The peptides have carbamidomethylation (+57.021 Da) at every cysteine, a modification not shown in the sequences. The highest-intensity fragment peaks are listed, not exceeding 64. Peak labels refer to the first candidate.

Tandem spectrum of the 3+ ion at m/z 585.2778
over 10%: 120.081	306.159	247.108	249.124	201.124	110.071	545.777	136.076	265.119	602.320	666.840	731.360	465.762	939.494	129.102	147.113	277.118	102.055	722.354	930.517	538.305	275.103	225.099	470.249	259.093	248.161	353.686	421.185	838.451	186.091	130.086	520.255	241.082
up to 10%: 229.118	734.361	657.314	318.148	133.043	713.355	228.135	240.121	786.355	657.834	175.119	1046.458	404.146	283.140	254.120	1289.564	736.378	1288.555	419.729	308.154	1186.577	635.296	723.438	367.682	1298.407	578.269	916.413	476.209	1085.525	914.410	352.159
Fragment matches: 147.113 is y1; 248.161 is y2; 930.517 is y9; 465.762 is y9++; 545.777 is y10++; 602.320 is y11++; 666.840 is y12++; 731.360 is y13++; 1288.555 is b11; 129.102 is y1-H2O; 130.086 is y1-NH3; 657.834 is y12-H2O++; 722.354 is y13-H2O++; 275.103 is b2-H2O; 404.146 is b3-H2O; 102.055 is a1; 265.119 is a2; 120.081 is Imm-F; 133.043 is Imm-C(cam); 136.076 is Imm-Y; 1289.564 is b11 iso1
Putative peptide: EYEELCPRGPGFATK (prob. 99%)
Calculated mass: 1752.8141 Da; Precursor error: -1.5 ppm; Bond coverage: 8 of 14; Neutral mass: 1752.812 Da

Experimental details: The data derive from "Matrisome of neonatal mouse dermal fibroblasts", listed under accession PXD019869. The sample was obtained from Mus musculus. The study compares the protein composition of extracellular matrices deposited in vitro by neonatal mouse dermal fibroblasts from wild-type, Spag17 heterozygous and Spag17 knockout mice. Cell-derived matrices were decellularized and analysed by label-free LC-MS/MS proteomics. For digestion, trypsin was used. The measurements were made on LTQ Orbitrap Velos.